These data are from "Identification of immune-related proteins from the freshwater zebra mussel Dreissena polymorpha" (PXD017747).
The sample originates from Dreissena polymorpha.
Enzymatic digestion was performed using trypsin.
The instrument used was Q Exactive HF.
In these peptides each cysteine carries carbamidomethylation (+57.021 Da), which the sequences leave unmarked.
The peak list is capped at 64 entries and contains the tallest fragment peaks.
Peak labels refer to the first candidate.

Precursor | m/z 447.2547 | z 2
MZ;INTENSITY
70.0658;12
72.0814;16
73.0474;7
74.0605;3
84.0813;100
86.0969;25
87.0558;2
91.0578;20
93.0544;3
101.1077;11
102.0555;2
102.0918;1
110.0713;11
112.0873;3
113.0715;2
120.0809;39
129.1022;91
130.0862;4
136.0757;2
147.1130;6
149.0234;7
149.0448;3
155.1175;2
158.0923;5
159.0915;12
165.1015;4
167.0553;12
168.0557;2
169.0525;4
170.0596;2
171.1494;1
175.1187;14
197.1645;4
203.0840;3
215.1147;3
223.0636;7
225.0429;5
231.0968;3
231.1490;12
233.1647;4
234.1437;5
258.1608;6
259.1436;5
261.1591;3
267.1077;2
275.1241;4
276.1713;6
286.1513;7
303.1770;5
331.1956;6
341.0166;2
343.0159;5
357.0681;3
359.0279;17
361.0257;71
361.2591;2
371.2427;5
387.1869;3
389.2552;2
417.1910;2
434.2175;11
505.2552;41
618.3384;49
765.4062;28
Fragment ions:
imm. K-NH3: 84.0813
imm. L/I: 86.0969
a1: 101.1077
imm. R-NH3: 112.0873
imm. F: 120.0809
y1-NH3: 158.0923
y1: 175.1187
y2-NH3: 215.1147
b2-H2O: 258.1608
b2-NH3: 259.1436
b2: 276.1713
y3-NH3: 286.1513
y3: 303.1770
a3: 361.2591
b3-H2O: 371.2427
b3: 389.2552
y4-NH3: 417.1910
y4: 434.2175
y5: 505.2552
y6: 618.3384
y7: 765.4062
Top candidate: KFIAMAGR - near certain, 99%
Chemical formula: C40H68N12O9S
Calculated monoisotopic mass: 892.4953 Da
Explained intensity: 49%
Bond coverage: 6 of 7
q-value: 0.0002
From protein: CAP N-terminal domain-containing protein (DPMN_070863, A0A9D3Z251)
Position in protein: 251-258
Measured neutral mass: 892.495 Da